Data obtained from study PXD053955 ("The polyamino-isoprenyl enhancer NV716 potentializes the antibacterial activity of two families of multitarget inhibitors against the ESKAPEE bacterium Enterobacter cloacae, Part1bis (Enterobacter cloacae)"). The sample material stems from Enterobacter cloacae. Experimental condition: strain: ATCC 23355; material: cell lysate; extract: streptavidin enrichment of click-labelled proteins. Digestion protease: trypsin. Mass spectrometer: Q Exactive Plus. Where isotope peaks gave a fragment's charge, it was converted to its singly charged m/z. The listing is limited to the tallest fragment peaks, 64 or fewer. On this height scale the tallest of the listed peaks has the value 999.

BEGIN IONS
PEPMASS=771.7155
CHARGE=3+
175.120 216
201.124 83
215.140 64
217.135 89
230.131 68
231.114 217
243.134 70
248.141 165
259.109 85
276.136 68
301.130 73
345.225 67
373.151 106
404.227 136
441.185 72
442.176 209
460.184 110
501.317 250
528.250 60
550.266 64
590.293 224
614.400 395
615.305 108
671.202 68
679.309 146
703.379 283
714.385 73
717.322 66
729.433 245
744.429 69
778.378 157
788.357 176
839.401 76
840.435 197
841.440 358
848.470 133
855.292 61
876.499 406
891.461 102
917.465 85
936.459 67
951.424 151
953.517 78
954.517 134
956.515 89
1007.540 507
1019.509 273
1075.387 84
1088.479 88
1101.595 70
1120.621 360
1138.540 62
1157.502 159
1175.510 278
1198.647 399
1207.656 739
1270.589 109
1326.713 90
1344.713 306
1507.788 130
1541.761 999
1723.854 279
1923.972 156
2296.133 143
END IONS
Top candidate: QFNSITDYHSLMFDLGVVAR
Confidence: secure
Modifications: none; Molecular formula: C104H157N27O31S; Monoisotopic mass: 2312.1260 Da; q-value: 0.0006
Fragment annotation: 175.12 y1+, 201.12 internal-SI, 215.14 internal-IT, 248.14 a2+, 259.11 b2-NH3+, 276.14 b2+, 301.13 internal-YH, 345.23 y3+, 373.15 b3-NH3+, 460.18 b4-NH3+, 501.32 y5+, 590.29 b5+, 614.40 y6+, 729.43 y7+, 788.36 b7-H2O+, 876.50 y8+, 951.42 b8-H2O+, 1007.54 y9+, 1019.51 y18++, 1088.48 b9-H2O+, 1120.62 y10+, 1175.51 b10-H2O+, 1207.66 y11+, 1326.71 y12-H2O+, 1344.71 y12+, 1507.79 y13+, 1723.85 y15+, 1923.97 y17+